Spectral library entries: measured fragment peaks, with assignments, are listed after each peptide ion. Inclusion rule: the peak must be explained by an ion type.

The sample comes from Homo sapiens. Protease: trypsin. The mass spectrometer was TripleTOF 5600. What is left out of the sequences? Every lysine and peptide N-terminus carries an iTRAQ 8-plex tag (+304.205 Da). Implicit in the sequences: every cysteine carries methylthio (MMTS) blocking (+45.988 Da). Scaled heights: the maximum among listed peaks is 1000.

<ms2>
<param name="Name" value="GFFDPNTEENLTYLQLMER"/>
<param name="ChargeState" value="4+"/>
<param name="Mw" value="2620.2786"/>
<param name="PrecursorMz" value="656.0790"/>
<mass>136.076 158.092 175.119 212.102 244.093 263.103 265.120 295.144 304.164 362.235 418.172 435.202 481.303 509.300 548.285 571.235 628.370 659.324 676.345 771.391 789.427 935.472 952.496 1053.520</mass>
<I>1000 78 304 208 65 176 65 104 169 507 78 260 254 536 342 65 92 78 451 734 351 78 368 125</I>
<assignment>"imm Y" "y1-NH3" "y1" "int. PN" "int. EN" "int. FD" "int. TY" "int. FF" "y2" "b1" "y3-NH3" "y3" "a2" "b2" "y4" "int. PNTEE" "a3" "y5-NH3" "y5" "b4" "y6" "y7-NH3" "y7" "y8"</assignment>
</ms2>
Assignment confidence: confident, 99%

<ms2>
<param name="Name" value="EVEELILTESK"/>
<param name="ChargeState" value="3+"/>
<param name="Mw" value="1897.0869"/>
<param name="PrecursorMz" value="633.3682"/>
<mass>102.055 434.252 451.318 533.326 538.350 649.386 662.365 667.396 768.453 791.412 863.500 881.513 904.495 1017.581 1130.672</mass>
<I>172 443 716 405 772 123 379 296 468 1000 99 148 975 584 49</I>
<assignment>"imm E" "b1" "y1" "b2" "y2" "y3-H2O" "b3" "y3" "y4" "b4" "y5-H2O" "y5" "b5" "b6" "b7"</assignment>
</ms2>
Assignment confidence: confident, 99%

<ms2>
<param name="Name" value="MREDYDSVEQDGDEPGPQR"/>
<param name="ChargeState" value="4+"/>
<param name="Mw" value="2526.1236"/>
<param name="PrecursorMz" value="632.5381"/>
<mass>127.087 136.074 155.083 175.118 245.077 288.084 440.230 457.250 537.282 554.306 592.270 650.802 665.335 683.343 715.341 798.378 836.421 856.397 968.399 970.425 1064.470 1097.472 1114.512 1184.536 1201.535 1429.631</mass>
<I>61 61 103 111 52 51 51 266 124 1000 102 62 41 82 133 51 45 32 31 62 20 20 227 31 254 20</I>
<assignment>"int. PG-CO" "imm Y" "int. PG" "y1" "int. ED" "int. DGD" "y4-NH3" "y4" "y5-NH3" "y5" "b7-H2O^2" "b8^2" "y6-H2O" "y6" "b9^2" "y7" "b4" "b12-H2O^2" "y17^2" "y9" "b16^2" "b6-NH3" "b6" "b7-NH3" "b7" "b9"</assignment>
</ms2>
Assignment confidence: confident, 99%

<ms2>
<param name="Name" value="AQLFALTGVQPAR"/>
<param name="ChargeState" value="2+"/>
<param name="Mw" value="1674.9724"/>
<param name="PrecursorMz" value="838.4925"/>
<mass>229.133 343.211 376.249 504.317 617.390 627.350 764.475 912.510 1059.611 1172.672 1675.983</mass>
<I>25 42 208 159 67 25 50 67 147 42 1000</I>
<assignment>"y2-NH3" "y3" "b1" "b2" "b3" "y6" "b4" "y9" "y10" "y11" "prec"</assignment>
</ms2>
Assignment confidence: confident, 99%

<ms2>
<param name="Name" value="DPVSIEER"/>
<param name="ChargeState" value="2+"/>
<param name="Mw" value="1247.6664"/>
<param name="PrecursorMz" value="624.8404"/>
<mass>175.118 287.140 304.162 305.210 392.239 420.240 633.329 732.380 812.427 829.444 1248.672</mass>
<I>127 35 165 26 28 555 22 26 26 689 1000</I>
<assignment>"y1" "y2-NH3" "y2" "tag ion" "a1" "b1" "y5" "y6" "y7-NH3" "y7" "prec"</assignment>
</ms2>
Assignment confidence: fairly confident, 95%